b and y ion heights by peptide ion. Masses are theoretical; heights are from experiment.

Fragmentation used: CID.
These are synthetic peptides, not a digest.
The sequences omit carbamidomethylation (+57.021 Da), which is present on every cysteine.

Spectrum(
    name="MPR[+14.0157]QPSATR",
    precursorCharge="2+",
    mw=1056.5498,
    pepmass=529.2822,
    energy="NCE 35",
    MZ=[175.119, 217.622, 229.101, 264.142, 276.167, 312.668, 330.177, 347.204, 356.184, 391.703, 399.217, 415.236, 434.236, 442.226, 463.762, 531.289, 624.329, 659.347, 711.361, 782.398, 883.445],
    relInt=[33, 2, 6, 2, 8, 13, 11, 9, 5, 5, 37, 48, 7, 9, 14, 4, 8, 100, 14, 46, 90],
    label=["y1", "y4++", "b2", "b4++", "y2", "b5++", "y6++", "y3", "b6++", "b7++", "b3", "y7++", "y4", "b8++", "y8++", "y5", "b5", "y6", "b6", "b7", "b8"]
)

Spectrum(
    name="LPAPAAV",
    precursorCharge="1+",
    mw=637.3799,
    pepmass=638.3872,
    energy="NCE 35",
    MZ=[189.123, 211.144, 260.160, 282.181, 357.213, 379.234, 428.250, 450.271, 521.308, 525.303],
    relInt=[1, 2, 2, 5, 100, 4, 23, 14, 57, 22],
    label=["y2", "b2", "y3", "b3", "y4", "b4", "y5", "b5", "b6", "y6"]
)

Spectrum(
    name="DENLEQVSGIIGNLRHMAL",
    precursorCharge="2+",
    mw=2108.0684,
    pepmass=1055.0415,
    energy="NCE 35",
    MZ=[359.120, 471.238, 472.204, 569.332, 597.842, 601.246, 627.340, 641.358, 690.893, 729.305, 740.424, 754.922, 819.926, 828.373, 854.466, 875.985, 888.455, 911.488, 915.405, 933.007, 953.976, 972.427, 989.494, 997.528, 1024.572, 1085.511, 1137.656, 1194.678, 1198.595, 1255.616, 1281.710, 1369.659, 1380.778, 1482.743, 1508.837, 1637.879, 1638.845, 1775.903],
    relInt=[5, 7, 8, 1, 3, 7, 19, 1, 2, 7, 15, 9, 8, 13, 14, 6, 41, 93, 14, 16, 76, 8, 100, 46, 65, 13, 12, 38, 8, 2, 84, 2, 26, 5, 16, 7, 20, 1],
    label=["b3", "y4", "b4", "y10++", "y11++", "b5", "y5", "y12++", "y13++", "b6", "y6", "y14++", "b15++", "b7", "y7", "y16++", "b16++", "y8", "b8", "y17++", "b17++", "b9", "b18++", "y18++", "y9", "b10", "y10", "y11", "b11", "b12", "y12", "b13", "y13", "b14", "y14", "y15", "b15", "b16"]
)

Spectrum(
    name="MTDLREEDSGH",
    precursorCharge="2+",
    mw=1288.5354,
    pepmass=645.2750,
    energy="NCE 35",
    MZ=[213.098, 233.095, 300.130, 348.122, 415.157, 471.717, 529.231, 539.229, 544.200, 567.740, 579.755, 617.308, 673.242, 746.350, 829.344, 875.393, 942.428, 990.420, 1057.454, 1077.452, 1134.473],
    relInt=[1, 2, 18, 2, 4, 25, 18, 1, 6, 5, 2, 100, 4, 4, 1, 11, 5, 37, 4, 5, 22],
    label=["y2", "b2", "y3", "b3", "y4", "y8++", "y9++", "b9++", "y5", "b10++", "y10++", "b5", "y6", "b6", "y7", "b7", "y8", "b8", "y9", "b9", "b10"]
)

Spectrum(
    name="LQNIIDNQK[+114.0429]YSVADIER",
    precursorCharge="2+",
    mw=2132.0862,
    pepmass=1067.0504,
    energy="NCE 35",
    MZ=[304.162, 356.193, 417.246, 469.277, 532.273, 582.361, 603.310, 661.839, 697.388, 702.378, 718.860, 765.899, 776.374, 789.410, 811.431, 832.916, 858.931, 889.458, 939.489, 946.479, 952.473, 1010.508, 1181.627, 1194.611, 1322.670, 1344.691, 1431.723, 1436.713, 1530.791, 1551.740, 1601.828, 1664.824, 1716.855, 1777.908, 1829.939, 1891.951, 1958.982],
    relInt=[3, 14, 32, 19, 30, 10, 65, 2, 13, 25, 3, 1, 6, 100, 4, 9, 1, 15, 14, 54, 83, 46, 19, 40, 18, 20, 5, 59, 18, 72, 11, 37, 11, 5, 5, 4, 6],
    label=["y2", "b3", "y3", "b4", "y4", "b5", "y5", "y10++", "b6", "y6", "y11++", "b12++", "y12++", "y7", "b7", "y13++", "b14++", "y14++", "b8", "y15++", "y8", "y16++", "b9", "y9", "y10", "b10", "b11", "y11", "b12", "y12", "b13", "y13", "b14", "y14", "b15", "y15", "b16"]
)

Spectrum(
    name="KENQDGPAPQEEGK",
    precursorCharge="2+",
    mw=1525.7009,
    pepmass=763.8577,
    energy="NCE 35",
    MZ=[258.145, 333.177, 462.219, 469.222, 500.246, 590.278, 597.773, 615.273, 635.289, 662.294, 672.295, 687.331, 690.805, 699.810, 840.385, 855.421, 912.442, 937.437, 1027.469, 1065.496, 1155.528, 1194.539, 1269.571, 1323.581, 1380.603, 1398.613],
    relInt=[2, 3, 7, 2, 4, 4, 2, 62, 7, 2, 5, 60, 13, 16, 35, 9, 100, 2, 18, 5, 2, 9, 10, 13, 4, 6],
    label=["b2", "y3", "y4", "b9++", "b4", "y5", "b11++", "b5", "y12++", "b12++", "b6", "y6", "b13++", "y13++", "b8", "y8", "y9", "b9", "y10", "b10", "y11", "b11", "y12", "b12", "b13", "y13"]
)